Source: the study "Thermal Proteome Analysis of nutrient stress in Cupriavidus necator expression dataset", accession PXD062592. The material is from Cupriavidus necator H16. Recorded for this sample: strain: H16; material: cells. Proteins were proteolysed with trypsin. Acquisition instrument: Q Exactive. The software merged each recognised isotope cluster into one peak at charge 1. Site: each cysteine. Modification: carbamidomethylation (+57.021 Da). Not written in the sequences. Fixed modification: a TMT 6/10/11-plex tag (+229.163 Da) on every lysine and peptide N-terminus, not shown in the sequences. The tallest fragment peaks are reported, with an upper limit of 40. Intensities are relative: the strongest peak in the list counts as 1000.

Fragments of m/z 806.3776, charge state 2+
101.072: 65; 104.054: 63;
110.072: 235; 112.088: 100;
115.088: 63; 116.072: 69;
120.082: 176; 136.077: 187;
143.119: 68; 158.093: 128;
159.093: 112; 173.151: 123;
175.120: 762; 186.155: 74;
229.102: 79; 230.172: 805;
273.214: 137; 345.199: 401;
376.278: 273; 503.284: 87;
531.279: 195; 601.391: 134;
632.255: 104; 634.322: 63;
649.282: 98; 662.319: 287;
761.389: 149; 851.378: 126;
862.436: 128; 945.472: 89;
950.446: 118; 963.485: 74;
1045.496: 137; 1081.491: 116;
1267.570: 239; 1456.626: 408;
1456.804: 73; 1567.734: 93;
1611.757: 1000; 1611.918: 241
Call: DWMVTTPMMDR
Assignment confidence: secure, 99%
Modified residues: only the fixed ones
Formula: C66[13C]4H111N16[15N]O20S3
Share of listed intensity explained: 68%
Residues the ladder does not order: P7-D10
Assigned peaks: precursor+ = 1611.76; whole tag = 230.17; y1+ = 175.12; b1+ = 345.20; b3+ = 662.32; y10+ = 1267.57; b2+ = 531.28; b4+ = 761.39; y1-NH3+ = 158.09; b5+ = 862.44; y7+ = 851.38; y8+ = 950.45; y9+ = 1081.49; immonium W = 159.09; y5-NH3+ = 632.26; immonium R-NH3 = 112.09; y5+ = 649.28; b6-H2O+ = 945.47; a2+ = 503.28; int PM = 229.10; b6+ = 963.49; immonium M = 104.05; a3+ = 634.32